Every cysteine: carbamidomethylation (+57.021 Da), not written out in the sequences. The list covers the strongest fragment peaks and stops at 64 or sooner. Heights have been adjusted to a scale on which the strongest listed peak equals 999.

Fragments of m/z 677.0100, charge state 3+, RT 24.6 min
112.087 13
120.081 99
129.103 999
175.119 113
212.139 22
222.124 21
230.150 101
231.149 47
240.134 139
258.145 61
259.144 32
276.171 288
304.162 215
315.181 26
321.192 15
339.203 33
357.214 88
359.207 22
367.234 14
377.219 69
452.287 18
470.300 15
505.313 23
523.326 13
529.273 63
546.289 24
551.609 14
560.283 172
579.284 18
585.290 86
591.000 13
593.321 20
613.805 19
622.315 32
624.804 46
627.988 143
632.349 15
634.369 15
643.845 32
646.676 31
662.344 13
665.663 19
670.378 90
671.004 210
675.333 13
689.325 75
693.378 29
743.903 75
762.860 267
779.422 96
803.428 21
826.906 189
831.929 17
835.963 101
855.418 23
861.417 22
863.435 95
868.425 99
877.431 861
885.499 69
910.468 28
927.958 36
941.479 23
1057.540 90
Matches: {"FKTKFEECRKEIEER": "99%"}
Mods: only the fixed ones | Precursor error: -0.8 ppm | Matched intensity: 63% | Backbone bonds with an ion: 12 of 14 | From protein: Ran-specific GTPase-activating protein (RANBP1, P43487) | Protein positions: 151-165 | Taxon: Homo sapiens
Peaks accounted for: 112.087 = imm(R-NH3) | 120.081 = imm(F) | 175.119 = y1+ | 212.139 = int(KT-H2O) | 230.150 = int(KT) | 240.134 = int(KE-H2O) | 258.145 = int(KE) | 259.144 = b2-NH3+ | 276.171 = b2+ | 304.162 = y2+ | 359.207 = b3-H2O+ | 377.219 = b3+ | 505.313 = b4+ | 546.289 = y4+ | 551.609 = y12+++ | 560.283 = y8++ | 585.290 = y13+++ | 613.805 = b9++ | 624.804 = y9++ | 627.988 = y14+++ | 634.369 = b5-H2O+ | 671.004 = precursor-H2O+++ | 675.333 = y5+ | 689.325 = y10++ | 762.860 = y11++ | 803.428 = y6+ | 826.906 = y12++ | 863.435 = b13++ | 868.425 = y13-H2O++ | 877.431 = y13++ | 910.468 = b7+ | 927.958 = b14++ | 941.479 = y14++

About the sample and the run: Sample from Homo sapiens. Experimental condition: strain: K562; material: cytoplasmic fraction; extract: total protein; method: nanoLC-MS/MS Q Exactive Plus, data-dependent; fraction: unfractionated. The proteins underwent trypsin digestion. Dissociation method: HCD.